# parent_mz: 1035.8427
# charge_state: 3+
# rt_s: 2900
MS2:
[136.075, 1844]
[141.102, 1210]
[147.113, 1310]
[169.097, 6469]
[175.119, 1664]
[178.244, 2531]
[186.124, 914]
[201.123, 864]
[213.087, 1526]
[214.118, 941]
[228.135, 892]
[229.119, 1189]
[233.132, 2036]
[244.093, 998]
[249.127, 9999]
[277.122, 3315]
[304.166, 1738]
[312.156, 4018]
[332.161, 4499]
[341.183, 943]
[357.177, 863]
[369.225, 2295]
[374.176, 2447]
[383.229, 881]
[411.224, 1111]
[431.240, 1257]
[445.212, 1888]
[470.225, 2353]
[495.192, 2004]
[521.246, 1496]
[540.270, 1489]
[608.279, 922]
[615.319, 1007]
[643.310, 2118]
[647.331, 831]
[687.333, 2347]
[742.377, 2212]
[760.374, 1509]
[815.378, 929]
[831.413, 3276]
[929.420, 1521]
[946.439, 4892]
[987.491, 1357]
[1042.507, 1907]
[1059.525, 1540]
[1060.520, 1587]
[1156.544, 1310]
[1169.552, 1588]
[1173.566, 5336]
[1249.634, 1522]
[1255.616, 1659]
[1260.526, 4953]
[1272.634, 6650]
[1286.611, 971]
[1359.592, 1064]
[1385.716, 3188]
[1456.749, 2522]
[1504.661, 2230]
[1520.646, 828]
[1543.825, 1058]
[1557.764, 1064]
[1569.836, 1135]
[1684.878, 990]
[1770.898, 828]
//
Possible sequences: {"M[+31.9898]IPAYPDVVETSSNLAIVNIDANNTHFK": 0.85}
Mods: dioxidation on M1
Molecular formula: C136H213N35O46S
Mass error: -2.0 ppm
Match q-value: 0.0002
Stretches of unproven order: M1-I2, P6-S12, S13-N14, N23-T25, H26-F27
Fragment ions: imm Y (136.075); int. PA-CO (141.102); y1 (147.113); int. PA (169.097); int. VN-CO (186.124); int. VE-CO (201.123); int. PD (213.087); int. VN (214.118); int. NL (228.135); int. VE (229.119); a2 (249.127); b2 (277.122); int. PDV (312.156); int. PAY (332.161); b3 (374.176); int. PDVV (411.224); y3 (431.240); b4 (445.212); int. PDVVE (540.270); b5 (608.279); int. PAYPDV (643.310); y6 (760.374); y7 (831.413); y8-NH3 (929.420); y8 (946.439); y9-NH3 (1042.507); y9 (1059.525); y9 M+1 (1060.520); y10-NH3 (1156.544); y10 (1173.566); y23^2 (1249.634); y11-NH3 (1255.616); y11 (1272.634); y12 (1385.716); y13 (1456.749); y14 (1569.836); y16 (1770.898)

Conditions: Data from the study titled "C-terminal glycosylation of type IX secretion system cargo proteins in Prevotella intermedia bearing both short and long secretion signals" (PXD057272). Source organism: Prevotella intermedia ATCC 25611 = DSM 20706. Sample details: strain: ATCC 25611; medium: brain-heart infusion and tryptic soy broth with hemin, vitamin K and cysteine; time: 24 h growth. The digest was prepared with trypsin. Mass spectrometer used: Orbitrap Fusion Lumos.